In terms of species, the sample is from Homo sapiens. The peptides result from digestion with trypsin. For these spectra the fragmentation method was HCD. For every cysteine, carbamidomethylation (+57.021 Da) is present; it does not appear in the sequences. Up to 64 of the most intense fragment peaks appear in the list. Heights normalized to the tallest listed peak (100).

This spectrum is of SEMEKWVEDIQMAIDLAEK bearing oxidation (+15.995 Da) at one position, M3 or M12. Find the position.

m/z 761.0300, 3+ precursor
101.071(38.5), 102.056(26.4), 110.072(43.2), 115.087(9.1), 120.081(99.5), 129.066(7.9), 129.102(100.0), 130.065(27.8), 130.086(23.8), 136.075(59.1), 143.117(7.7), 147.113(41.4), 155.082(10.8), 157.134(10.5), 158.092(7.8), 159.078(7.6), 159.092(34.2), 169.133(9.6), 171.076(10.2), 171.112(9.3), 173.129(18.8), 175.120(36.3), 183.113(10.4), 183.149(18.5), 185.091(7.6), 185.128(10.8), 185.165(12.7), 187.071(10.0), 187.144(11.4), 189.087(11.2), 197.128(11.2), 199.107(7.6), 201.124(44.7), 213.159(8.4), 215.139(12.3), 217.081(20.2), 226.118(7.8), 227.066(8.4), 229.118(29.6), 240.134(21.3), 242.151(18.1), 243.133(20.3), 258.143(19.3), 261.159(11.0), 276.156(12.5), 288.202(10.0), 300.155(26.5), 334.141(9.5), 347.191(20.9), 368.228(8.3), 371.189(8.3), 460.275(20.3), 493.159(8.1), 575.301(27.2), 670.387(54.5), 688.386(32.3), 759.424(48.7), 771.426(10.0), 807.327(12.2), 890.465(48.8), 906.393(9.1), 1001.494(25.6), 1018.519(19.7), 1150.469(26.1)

The modification lies on M3, hence SEM[Oxidation]EKWVEDIQMAIDLAEK. M3 fits y8 at 890.465, y9 at 1018.519 and b9 at 1150.469; the alternative, M12, fails to.

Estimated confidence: very high
Peak identities: immonium Q 101.07 | immonium E 102.06 | y1-18 129.10 | y1-17 130.09 | y1 147.11 | immonium W 159.09 | a2 189.09 | b2 217.08 | y2-18 258.14 | y2 276.16 | internal-AID 300.16 | y3 347.19 | y4 460.28 | b4 493.16 | y5 575.30 | y6 688.39 | y7 759.42 | b6 807.33 | y8 890.47 | b7 906.39 | y9-17 1001.49 | y9 1018.52 | b9 1150.47